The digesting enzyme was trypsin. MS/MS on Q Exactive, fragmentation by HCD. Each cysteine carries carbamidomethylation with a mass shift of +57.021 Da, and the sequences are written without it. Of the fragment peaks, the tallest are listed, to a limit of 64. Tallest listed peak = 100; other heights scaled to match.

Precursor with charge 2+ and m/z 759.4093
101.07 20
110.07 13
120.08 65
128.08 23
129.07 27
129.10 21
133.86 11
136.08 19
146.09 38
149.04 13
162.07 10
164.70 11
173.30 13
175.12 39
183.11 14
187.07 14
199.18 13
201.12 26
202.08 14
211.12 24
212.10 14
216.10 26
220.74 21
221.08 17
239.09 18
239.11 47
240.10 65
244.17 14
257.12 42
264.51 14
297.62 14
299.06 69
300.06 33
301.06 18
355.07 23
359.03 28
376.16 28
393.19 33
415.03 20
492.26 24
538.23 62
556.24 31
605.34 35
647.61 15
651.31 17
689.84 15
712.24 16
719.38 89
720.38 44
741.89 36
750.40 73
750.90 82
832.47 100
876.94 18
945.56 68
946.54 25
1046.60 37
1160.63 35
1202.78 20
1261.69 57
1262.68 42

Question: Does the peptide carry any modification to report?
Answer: Yes. To be listed: dioxidation on W11.

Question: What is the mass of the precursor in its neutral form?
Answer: 1516.804 Da, which is the difference m/z − 1.00728 multiplied by 2.

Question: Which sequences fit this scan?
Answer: QQTNTLLNLVW[Dioxidation]R 90%

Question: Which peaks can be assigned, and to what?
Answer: 101.07 -> a1, 175.12 -> y1, 216.10 -> internal-TN, 239.11 -> b2-H2O, 240.10 -> b2-NH3, 257.12 -> b2, 376.16 -> y2-NH3, 393.19 -> y2, 492.26 -> y3, 556.24 -> b5-NH3, 605.34 -> y4, 719.38 -> y5, 750.40 -> p-H2O²⁺, 750.90 -> p-H2O²⁺ 13C, 832.47 -> y6, 945.56 -> y7, 1046.60 -> y8, 1160.63 -> y9, 1261.69 -> y10

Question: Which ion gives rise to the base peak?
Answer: The signal at m/z 832.47 is annotated y6: the last 6 residues (LNLVWR), charge 1+.

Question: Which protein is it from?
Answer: Ubiquitin-protein ligase E3C (Ube3c, Q80U95), residues 403 to 414.

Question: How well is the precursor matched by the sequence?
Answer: From the calculated m/z, 759.4072, an error of +2.8 ppm follows.

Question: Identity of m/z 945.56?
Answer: The ion y7 gives the peak at m/z 945.56; it corresponds to the last 7 residues (LLNLVWR), charge 1+.